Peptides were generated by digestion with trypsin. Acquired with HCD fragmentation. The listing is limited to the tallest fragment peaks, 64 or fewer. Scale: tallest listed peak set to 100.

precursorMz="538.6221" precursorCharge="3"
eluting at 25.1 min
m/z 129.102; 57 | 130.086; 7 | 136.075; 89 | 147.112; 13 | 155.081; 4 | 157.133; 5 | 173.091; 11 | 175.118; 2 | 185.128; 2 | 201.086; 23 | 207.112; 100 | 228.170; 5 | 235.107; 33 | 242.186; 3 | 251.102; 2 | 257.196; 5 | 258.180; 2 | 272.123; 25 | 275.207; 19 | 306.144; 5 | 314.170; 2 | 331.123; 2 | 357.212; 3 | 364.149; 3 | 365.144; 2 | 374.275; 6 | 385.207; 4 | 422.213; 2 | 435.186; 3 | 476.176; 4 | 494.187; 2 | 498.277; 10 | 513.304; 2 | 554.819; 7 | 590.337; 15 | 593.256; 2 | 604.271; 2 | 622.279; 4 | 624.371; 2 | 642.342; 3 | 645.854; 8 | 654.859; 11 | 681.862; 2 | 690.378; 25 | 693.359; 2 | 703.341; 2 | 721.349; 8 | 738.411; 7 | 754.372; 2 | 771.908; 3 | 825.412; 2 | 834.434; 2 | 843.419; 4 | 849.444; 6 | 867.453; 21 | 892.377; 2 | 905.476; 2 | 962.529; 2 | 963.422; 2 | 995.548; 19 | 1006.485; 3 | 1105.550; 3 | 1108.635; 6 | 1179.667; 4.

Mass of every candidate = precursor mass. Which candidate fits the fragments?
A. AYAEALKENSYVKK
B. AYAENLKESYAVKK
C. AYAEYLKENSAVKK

Chosen: A (AYAEALKENSYVKK).

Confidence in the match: 0.99
Labelled peaks: a2 at 207.112; immonium Y at 136.075; y1-H2O at 129.102; b2 at 235.107; int AEA at 272.123; y12++ at 690.378; int AE at 201.086; y7 at 867.453; y8 at 995.548; y2 at 275.207; y10++ at 590.337; y1 at 147.112; int AE-CO at 173.091; y11++ at 654.859; y8++ at 498.277; y11-H2O++ at 645.854; y6 at 738.411; y1-NH3 at 130.086; y9++ at 554.819; y3 at 374.275; y7-H2O at 849.444; y9 at 1108.635; y2-H2O at 257.196; int AL-CO at 157.133; b3 at 306.144; int VK at 228.170; y10 at 1179.667; int AEAL at 385.207; int LK at 242.186; y13++ at 771.908; int YAE at 364.149; b4 at 435.186; int NSY at 365.144; y12-NH3++ at 681.862; int ENSY at 494.187; int AL at 185.128; y2-NH3 at 258.180; int SY at 251.102; y5 at 624.371; int ENS at 331.123; int EAL at 314.170